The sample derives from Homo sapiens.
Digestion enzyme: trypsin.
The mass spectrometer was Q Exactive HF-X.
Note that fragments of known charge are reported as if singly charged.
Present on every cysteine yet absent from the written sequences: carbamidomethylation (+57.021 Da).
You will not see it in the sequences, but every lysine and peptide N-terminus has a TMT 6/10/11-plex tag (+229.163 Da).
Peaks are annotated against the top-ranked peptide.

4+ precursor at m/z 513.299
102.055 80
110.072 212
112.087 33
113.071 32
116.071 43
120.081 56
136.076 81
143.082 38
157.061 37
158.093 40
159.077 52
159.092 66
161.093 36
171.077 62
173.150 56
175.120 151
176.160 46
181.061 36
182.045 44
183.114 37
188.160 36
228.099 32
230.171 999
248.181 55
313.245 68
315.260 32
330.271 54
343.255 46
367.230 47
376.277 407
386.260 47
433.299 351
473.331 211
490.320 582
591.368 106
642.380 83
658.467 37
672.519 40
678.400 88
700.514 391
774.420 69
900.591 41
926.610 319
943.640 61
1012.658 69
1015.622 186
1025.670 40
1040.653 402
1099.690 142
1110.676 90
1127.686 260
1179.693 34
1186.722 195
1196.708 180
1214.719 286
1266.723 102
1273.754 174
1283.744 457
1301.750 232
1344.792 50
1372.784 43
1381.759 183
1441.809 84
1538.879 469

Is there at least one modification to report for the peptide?
None.

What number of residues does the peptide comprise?
Number of residues: 14.

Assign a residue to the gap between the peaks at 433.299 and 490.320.
gap=57.021; residue=glycine (G); residue mass=57.021

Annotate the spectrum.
{"376.277": "y1 +K", "433.299": "y2 +G", "490.320": "y3 +G", "591.368": "y4 +T", "678.400": "y5 +S", "343.255": "b1 +I", "700.514": "b2 +K", "926.610": "b4 +PE", "1040.653": "b5 +N", "1127.686": "b6 +S", "1214.719": "b7 +S", "1301.750": "b8 +S", "1372.784": "b9 +A", "1196.708": "b7-H2O", "1283.744": "b8-H2O", "642.380": "b8-H2O(2+)", "1441.809": "b10-H2O", "315.260": "a1", "672.519": "a2", "1012.658": "a5", "1099.690": "a6", "1186.722": "a7", "1273.754": "a8", "1344.792": "a9", "159.077": "SA internal", "102.055": "immonium E", "230.171": "intact tag"}

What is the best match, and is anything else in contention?
IKPENSSSASTGGK
Est. probability: 99%

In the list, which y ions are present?
y1, y2, y3, y4 and y5.